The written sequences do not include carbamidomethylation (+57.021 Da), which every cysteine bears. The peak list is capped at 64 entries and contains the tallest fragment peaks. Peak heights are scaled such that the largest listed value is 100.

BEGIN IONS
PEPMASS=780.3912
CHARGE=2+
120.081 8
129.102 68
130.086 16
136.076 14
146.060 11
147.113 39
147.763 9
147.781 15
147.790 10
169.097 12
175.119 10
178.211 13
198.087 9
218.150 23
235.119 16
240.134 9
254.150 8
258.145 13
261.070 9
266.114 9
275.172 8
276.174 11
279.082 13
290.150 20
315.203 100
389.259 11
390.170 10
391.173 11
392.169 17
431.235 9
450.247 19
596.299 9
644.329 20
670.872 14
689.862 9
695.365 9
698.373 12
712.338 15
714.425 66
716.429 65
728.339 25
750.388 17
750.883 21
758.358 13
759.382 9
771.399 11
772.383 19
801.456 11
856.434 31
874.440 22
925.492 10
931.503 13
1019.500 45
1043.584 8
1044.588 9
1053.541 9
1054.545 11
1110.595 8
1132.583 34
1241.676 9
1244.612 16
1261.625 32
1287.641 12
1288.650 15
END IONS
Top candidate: [Acetyl]-QKELYKYDGFAR
Conf.: 90%
Modified residues: acetylation on the N-terminus
Formula: C72H106N18O21
Precursor error: -6.5 ppm
Share of listed intensity explained: 20%
Backbone bonds with an ion: 8 of 11
Observed mass: 1558.768 Da
Residues whose order the peaks leave open: Y7-D8, G9-A11
Peak identities:
  120.081 F immonium
  136.076 Y immonium
  175.119 y1
  450.247 y4
  695.365 y11++
  728.339 y6
  771.399 precursor-H2O++
  856.434 y7
  1019.500 y8
  1132.583 y9
  1261.625 y10

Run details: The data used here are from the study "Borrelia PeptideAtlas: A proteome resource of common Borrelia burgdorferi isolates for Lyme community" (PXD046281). The sample comes from Borreliella burgdorferi. Sample conditions: run type: fraction series; strain: B31-5A4; extract: total proteome, high pH reversed-phase fractionation; fraction: fraction 3.